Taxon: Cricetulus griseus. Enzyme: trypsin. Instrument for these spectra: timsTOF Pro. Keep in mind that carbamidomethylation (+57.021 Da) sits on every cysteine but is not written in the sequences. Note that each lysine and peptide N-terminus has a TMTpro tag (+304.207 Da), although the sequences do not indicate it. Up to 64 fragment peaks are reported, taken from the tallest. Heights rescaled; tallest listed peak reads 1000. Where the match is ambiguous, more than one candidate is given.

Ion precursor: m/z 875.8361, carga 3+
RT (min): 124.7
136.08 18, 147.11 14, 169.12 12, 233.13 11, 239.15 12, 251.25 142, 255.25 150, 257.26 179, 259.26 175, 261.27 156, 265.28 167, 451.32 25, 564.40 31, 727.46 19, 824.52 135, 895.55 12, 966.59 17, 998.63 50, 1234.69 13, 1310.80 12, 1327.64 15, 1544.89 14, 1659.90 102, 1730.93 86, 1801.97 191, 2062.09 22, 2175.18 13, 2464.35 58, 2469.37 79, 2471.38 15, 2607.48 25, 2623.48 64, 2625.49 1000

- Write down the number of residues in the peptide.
  Number of residues: 18.

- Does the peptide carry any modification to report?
  No, none to report.

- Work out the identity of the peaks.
  - y1+ +K, 451.32
- y2+ +I, 564.40
- y3+ +Y, 727.46
- y4+ +P, 824.52
- y5+ +A, 895.55
- y6+ +A, 966.59
- b6+, 998.63
- b12+, 1659.90
- b13+ +A, 1730.93
- b14+ +A, 1801.97
- b16+ +PY, 2062.09
- b17+ +I, 2175.18
- p+, 2625.49
- Y immonium, 136.08

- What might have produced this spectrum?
  VIRPLDQPSSFDAAPYIK
Probability: 99%
Other candidates: none

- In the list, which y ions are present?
  y1, y2, y3, y4, y5 and y6.

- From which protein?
  Cullin-associated NEDD8-dissociated protein 1 isoform X2 (Cand1, A0A9J7F529), residues 549 to 566 (other genes whose proteins hold it: 1).